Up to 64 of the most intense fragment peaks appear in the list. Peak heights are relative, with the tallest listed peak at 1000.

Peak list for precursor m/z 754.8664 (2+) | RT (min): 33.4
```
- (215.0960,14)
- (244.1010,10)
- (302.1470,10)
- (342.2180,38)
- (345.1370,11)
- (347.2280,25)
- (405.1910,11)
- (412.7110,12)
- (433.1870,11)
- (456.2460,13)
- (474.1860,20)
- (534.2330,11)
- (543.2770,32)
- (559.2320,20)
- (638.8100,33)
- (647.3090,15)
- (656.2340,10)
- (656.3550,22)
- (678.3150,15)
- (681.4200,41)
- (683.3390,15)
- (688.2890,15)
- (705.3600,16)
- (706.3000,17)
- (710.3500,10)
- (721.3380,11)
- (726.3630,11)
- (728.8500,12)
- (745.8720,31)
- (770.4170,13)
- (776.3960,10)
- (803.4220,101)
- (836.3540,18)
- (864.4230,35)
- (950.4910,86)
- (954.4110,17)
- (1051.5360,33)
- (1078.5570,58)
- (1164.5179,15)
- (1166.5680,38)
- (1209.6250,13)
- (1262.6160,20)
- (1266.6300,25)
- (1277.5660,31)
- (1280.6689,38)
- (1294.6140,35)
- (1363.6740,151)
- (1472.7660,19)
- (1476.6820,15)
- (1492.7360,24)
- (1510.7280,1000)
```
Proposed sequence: DVQDTFFISDPPK (0.99)
Calculated mass: 1507.7195 Da
Explained intensity: 21%
Cleavages seen: 8 of 12
Precursor neutral mass: 1507.718 Da
Assignments: 456.2460 is y4, 543.2770 is y5, 656.3550 is y6, 803.4220 is y7, 950.4910 is y8, 1051.5360 is y9, 1166.5680 is y10, 1294.6140 is y11, 559.2320 is b5, 706.3000 is b6, 638.8100 is y11-H2O(2+), 688.2890 is b6-H2O, 836.3540 is b7-NH3, 345.1370 is int. QDT

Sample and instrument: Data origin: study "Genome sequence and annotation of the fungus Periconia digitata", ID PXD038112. Species of origin: Periconia digitata. Proteomic data were generated to support genome annotation of the fungus Periconia digitata, grown in several liquid media. Mycelium proteins were extracted sequentially with different buffers and analysed by LC-MS/MS. Conditions of this sample: strain: Y3 (CNCM I-4278); material: mycelium. Cleavage enzyme: trypsin. The measurements were made on timsTOF Pro.